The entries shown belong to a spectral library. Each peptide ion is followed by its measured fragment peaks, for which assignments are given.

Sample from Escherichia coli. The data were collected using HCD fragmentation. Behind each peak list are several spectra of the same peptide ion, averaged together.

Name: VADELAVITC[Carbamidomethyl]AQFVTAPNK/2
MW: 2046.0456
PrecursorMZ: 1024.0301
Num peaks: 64
101.071 12 imm. Q
110.071 17
120.081 23 imm. F
129.102 19 y1-H2O
130.087 13 y1-NH3
136.076 14
143.118 19 a2
147.113 15 y1
169.098 13
169.134 12
171.112 24 b2
175.119 29
185.129 15
187.072 22
197.129 17
201.087 11
201.124 12
212.103 22
213.161 10
215.140 16
217.134 15
226.120 11
229.119 11
243.132 21
244.130 14 y2-NH3
245.077 40
245.129 28
261.156 20 y2
286.139 44 b3
314.173 17 internal ELA
316.115 44 internal ADE
316.202 11
341.184 12 y3-NH3
344.195 25
357.177 10
358.163 30 internal DEL
358.209 100 y3
387.188 18 a4
411.187 10
413.243 10 internal ELAV
415.183 31 b4
427.233 22
429.248 32 y4
437.114 20
445.247 13
472.239 11
483.246 10
486.222 11
498.275 13
500.229 37
516.285 15
528.269 24 b5
530.293 31 y5
550.203 11
554.282 12
571.308 11 a6
599.305 35 b6
629.363 16 y6
873.485 26
918.476 16
944.527 10
1060.543 69
1422.703 14
1423.683 11
Assignment confidence: high

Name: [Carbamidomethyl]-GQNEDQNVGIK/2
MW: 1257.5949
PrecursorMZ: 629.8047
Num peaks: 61
87.056 63 a1
101.071 5 imm. Q
102.055 2 imm. E
110.072 5
124.461 22
124.468 16
124.474 21
124.486 25
124.494 38
124.507 30
124.515 39
129.066 3
129.102 24 y1-H2O
130.086 21 y1-NH3
132.077 100
141.066 10
143.118 24 internal GI-CO
147.113 47 y1
169.061 12
170.092 3
171.113 3 internal GI
175.119 3
186.087 5
198.087 49
204.134 4
213.087 9
215.114 8 a2
226.082 12 b2-NH3
228.134 4
243.109 50 b2
244.092 11 internal NE
260.197 7 y2
295.104 6
299.171 7
301.783 42
312.130 4
317.218 52 y3
340.125 7 b3-NH3
357.151 5 b3
358.135 3 internal DQN
416.288 17 y4
469.168 3 b4-NH3
486.194 3 b4
487.178 3 internal QNED
530.330 14 y5
545.238 12
584.195 3 b5-NH3
601.221 5 b5
641.362 8 y6-NH3
658.388 15 y6
700.289 5
773.415 26 y7
860.381 14
877.388 7
884.447 4 y8-H2O
902.457 19 y8
992.416 17
999.474 9 y9-NH3
1016.500 49 y9
1089.467 12
1127.531 3 y10-NH3
Assignment confidence: high

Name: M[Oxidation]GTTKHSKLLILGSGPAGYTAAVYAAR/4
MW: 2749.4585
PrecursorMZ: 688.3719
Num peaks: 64
136.076 8 imm. Y
175.119 15 y1
199.181 36
215.139 9
228.179 12
240.134 5 internal LGS-H2O
246.157 6 y2
258.145 3 internal LGS
284.197 15 internal ILG
295.239 9
297.156 3
315.167 4 internal LGSG
317.194 9 y3
341.263 12
352.162 4
352.259 4
353.219 7
369.287 8
371.230 9 internal ILGS
397.281 19 internal LILG
410.240 3
425.349 7
428.250 6
453.344 8 internal LLIL
456.319 4
466.303 9
480.258 21 y4
482.370 5
484.314 11
510.364 5
513.341 4
523.324 8
541.335 9
569.402 3
579.325 8 y5
597.398 4
605.815 12 y12++
626.424 4
634.326 8 y13++
636.407 7
650.362 11 y6
654.416 6
677.841 3 y14++
697.346 5 y15-H2O++
706.352 8 y15++
721.399 12 y7
753.889 9 y16-H2O++
762.894 24 y16++
819.438 8
819.938 10
822.445 28 y8
924.023 4
932.447 25
985.509 17 y9
1042.531 41 y10
1113.572 7
1210.622 86 y12
1267.645 61 y13
1354.676 42 y14
1393.684 7 y15-H2O
1411.697 100 y15
1524.783 30 y16
1637.863 4
1638.866 5
Assignment confidence: high

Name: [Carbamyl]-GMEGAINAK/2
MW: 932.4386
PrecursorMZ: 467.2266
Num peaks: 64
101.071 12
102.055 8 imm. E
104.053 100 imm. M
110.072 31
113.071 40
115.050 14
120.081 17
129.102 30 y1-H2O
130.086 15 y1-NH3
131.118 8
136.076 8
143.118 10
147.113 29 y1
157.134 37
161.074 31
175.119 16
183.113 14
185.129 11
186.124 13
189.069 19
191.118 9
200.139 15 y2-H2O
204.080 9 a2
211.108 5
218.150 24 y2
223.155 14
228.134 26
232.075 20 b2
233.095 9
242.150 18 internal GAI
258.108 6 internal EGA
261.090 10
275.171 24
299.171 5 internal AIN
302.578 7
314.146 5
315.166 18 y3-NH3
318.112 9 internal MEG
325.187 9
331.161 5
332.193 45 y3
343.695 17
356.193 7 internal GAIN
361.117 6 b3
376.219 25
418.138 7 b4
445.277 20 y4
452.213 6
477.266 44
516.314 11 y5
547.301 7
573.335 78 y6
574.295 12
576.334 48
630.839 12
631.341 12
684.367 22 y7-H2O
686.383 11
687.367 33
702.377 54 y7
704.393 39
719.348 14
817.475 6
818.481 7
Assignment confidence: high

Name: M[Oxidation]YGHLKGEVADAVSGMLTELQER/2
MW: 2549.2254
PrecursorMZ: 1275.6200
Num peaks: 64
175.120 11 y1
229.155 14
244.131 6 internal VSG
318.130 9
355.201 6
365.220 7
399.192 7
417.196 7
432.221 10 y3
454.189 6
472.200 9
497.234 9
543.239 16
545.306 13 y4
583.346 28
622.282 9
625.334 8
640.292 7
642.309 13
643.344 75
650.276 11
658.306 11
674.348 13 y5
740.469 9
742.349 9
771.393 9
774.383 33
775.391 36 y6
811.510 12
827.470 10
873.423 9
887.470 7
888.474 30 y7
900.428 10
995.056 9
1004.503 7
1013.515 8
1017.528 7
1019.524 13 y8
1023.584 34
1031.529 6
1076.539 42 y9
1088.087 73
1089.565 10
1133.533 9
1138.613 8
1163.574 100 y10
1165.575 19
1225.560 6
1258.711 6
1259.730 7
1262.643 35 y11
1285.691 8
1286.701 14
1287.704 16
1289.632 9
1333.681 15 y12
1375.603 20
1448.712 15 y13
1488.723 7
1515.724 57
1519.739 10 y14
1628.814 12
1757.841 11 b17-H2O
Assignment confidence: high

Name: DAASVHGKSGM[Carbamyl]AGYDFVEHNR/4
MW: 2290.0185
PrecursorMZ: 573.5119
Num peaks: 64
102.055 8 imm. E
110.072 45 imm. H
120.081 45 imm. F
129.102 22
131.045 8
136.076 17 imm. Y
141.066 15
147.113 9
159.076 100 a2
159.112 9
170.057 9
175.119 16 y1
187.071 71 b2
202.083 12
213.614 18 y3++
245.088 32
258.108 13 b3
269.130 9 y4-H2O++
272.172 40
289.162 18 y2
327.129 14 b4-H2O
327.669 12 y5++
340.143 10
345.139 9 b4
355.070 23
401.204 17 y6++
426.221 45 y3
440.198 12
440.447 11
468.713 11
479.188 24
499.264 12
522.237 7
522.493 7
537.255 7 y4-H2O
541.239 8
555.263 68 y4
569.291 16
576.838 10
577.289 21
578.332 44
581.265 8 b6
586.593 49
607.756 17
619.951 7
620.292 11
637.284 9
642.826 25
648.626 13
654.333 25 y5
672.304 21
684.349 10
684.847 10
693.349 66
700.790 39
717.822 10
742.888 8
799.907 22
801.401 18 y6
810.855 27
879.382 15
916.429 15 y7
957.370 9
1079.487 10 y8
Assignment confidence: high